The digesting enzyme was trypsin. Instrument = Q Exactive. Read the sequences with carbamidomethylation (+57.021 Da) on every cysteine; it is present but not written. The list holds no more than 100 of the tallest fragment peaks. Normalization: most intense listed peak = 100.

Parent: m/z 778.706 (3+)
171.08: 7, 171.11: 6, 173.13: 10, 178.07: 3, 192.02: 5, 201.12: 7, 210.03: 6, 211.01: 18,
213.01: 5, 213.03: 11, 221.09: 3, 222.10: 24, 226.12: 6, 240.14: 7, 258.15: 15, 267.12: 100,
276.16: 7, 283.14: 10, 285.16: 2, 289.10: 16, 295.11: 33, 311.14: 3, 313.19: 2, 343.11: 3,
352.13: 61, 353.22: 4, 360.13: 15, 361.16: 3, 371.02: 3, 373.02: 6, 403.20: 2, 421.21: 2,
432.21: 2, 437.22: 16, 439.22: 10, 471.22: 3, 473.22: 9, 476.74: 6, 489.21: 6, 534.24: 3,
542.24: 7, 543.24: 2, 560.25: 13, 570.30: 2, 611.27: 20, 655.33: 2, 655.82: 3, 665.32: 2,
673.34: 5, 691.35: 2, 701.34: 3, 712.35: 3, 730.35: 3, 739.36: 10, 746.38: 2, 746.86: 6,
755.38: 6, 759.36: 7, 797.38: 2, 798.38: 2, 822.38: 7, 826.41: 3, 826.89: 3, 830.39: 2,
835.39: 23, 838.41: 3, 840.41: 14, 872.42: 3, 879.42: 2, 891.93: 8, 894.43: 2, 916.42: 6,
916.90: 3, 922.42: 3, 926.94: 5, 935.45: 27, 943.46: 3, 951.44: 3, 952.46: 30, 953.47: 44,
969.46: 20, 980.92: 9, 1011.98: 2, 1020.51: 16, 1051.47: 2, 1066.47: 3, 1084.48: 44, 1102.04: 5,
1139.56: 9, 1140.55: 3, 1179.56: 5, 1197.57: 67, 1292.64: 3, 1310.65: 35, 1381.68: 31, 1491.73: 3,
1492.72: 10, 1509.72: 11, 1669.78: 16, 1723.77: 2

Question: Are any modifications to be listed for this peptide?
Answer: No, there is none to report.

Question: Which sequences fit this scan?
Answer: MYGISLCQAILDETKGDYEK - very strong, 99%

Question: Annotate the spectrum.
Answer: 267.12 a2; 1197.57 y10; 352.13 b3; 1084.48 y9; 1310.65 y11; 295.11 b2; 1381.68 y12; 935.45 y16 2+; 835.39 y14 2+; 611.27 y5; 969.46 y8; 289.10 int(CQ); 1669.78 y14; 1020.51 y18 2+; 258.15 y2-H2O; 360.13 int(CQA); 840.41 y7; 1509.72 y13; 739.36 y6; 1492.72 y13-NH3; 439.22 y3; 173.13 int(IS-CO); 473.22 int(LCQA); 891.93 y15 2+; 201.12 int(IS); 276.16 y2; 746.86 y13-NH3 2+; 755.38 y13 2+; 171.11 int(GI); 489.21 int(SLCQ); 926.94 y16-NH3 2+; 1179.56 y10-H2O; 1102.04 y19 2+; 826.89 y14-NH3 2+; 221.09 int(YG); 534.24 b5-H2O; 361.16 int(SLC); 1066.47 y9-H2O; 1491.73 y13-H2O; 951.44 y8-H2O; 1292.64 y11-H2O; 655.82 y11 2+; 691.35 y12 2+; 1011.98 y18-NH3 2+; 421.21 y3-H2O; 313.19 int(QAI); 665.32 b6; 746.38 y13-H2O 2+

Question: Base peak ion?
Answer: For m/z 267.12, the assignment is a2: the first 2 residues (MY), charge 1+, minus CO.

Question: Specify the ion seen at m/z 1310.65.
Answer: The peak at m/z 1310.65 comes from y11, that is, the last 11 residues (ILDETKGDYEK), charge 1+.